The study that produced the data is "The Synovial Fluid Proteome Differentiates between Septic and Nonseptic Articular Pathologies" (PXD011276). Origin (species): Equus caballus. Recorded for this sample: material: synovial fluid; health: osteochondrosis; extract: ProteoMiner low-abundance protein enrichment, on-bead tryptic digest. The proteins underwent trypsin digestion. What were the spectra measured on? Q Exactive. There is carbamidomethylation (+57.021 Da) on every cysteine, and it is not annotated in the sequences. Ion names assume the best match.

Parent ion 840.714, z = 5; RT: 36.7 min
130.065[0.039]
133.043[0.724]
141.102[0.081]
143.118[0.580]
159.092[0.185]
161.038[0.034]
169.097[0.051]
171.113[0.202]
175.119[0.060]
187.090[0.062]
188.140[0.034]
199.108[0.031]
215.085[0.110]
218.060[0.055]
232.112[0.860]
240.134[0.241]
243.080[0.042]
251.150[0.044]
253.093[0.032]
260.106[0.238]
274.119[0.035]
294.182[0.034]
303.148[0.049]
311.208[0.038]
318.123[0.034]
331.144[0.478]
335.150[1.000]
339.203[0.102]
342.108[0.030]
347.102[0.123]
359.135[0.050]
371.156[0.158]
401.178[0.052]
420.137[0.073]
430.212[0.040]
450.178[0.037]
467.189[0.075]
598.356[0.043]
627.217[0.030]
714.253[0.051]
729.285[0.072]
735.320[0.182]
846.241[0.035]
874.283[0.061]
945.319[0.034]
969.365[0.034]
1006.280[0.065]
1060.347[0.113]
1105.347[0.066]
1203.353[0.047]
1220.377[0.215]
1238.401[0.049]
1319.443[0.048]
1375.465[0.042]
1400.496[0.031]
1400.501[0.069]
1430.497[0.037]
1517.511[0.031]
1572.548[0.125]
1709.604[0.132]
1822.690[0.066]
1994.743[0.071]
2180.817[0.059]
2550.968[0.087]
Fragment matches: 175.119 is y1 +R, 335.150 is y2 +C, 450.178 is y3 +D, 735.320 is y5 +ER, 1400.501 is y10, 1572.548 is y12 +GD, 1709.604 is y13 +H, 1822.690 is y14 +I, 969.365 is y15^2 +D, 1994.743 is y16 +G, 2180.817 is y17 +W, 2550.968 is y21, 171.113 is b2 +GI, 331.144 is b3 +C, 430.212 is b4 +V, 318.123 is y2-17, 143.118 is a2, 303.148 is a3, 199.108 is internal-PT, 218.060 is internal-CG, 232.112 is internal-CV-28, 251.150 is internal-IH, 253.093 is internal-HD, 260.106 is internal-CV, 347.102 is internal-CGE, 359.135 is internal-GDW, 371.156 is internal-DPTG, 401.178 is internal-DER, 420.137 is internal-CVC, 467.189 is internal-HDVD, 133.043 is imm C(cam), 159.092 is imm W
Top candidate: GICVCGECSCHDVDPTGDWGDIHGDTCECDERDCR
Confidence in the match: 0.90
Share of listed intensity explained: 75%
Cleavages seen: 15 of 34
From protein: Integrin beta-like protein 1 (ITGBL1, A0A9L0SZM1)
Species: Equus caballus
Precursor neutral mass: 4198.534 Da
Order not fixed by the main ion series: G1-I2, C5-D14, P15-D18, G24-D25, T26-D30, E31-R32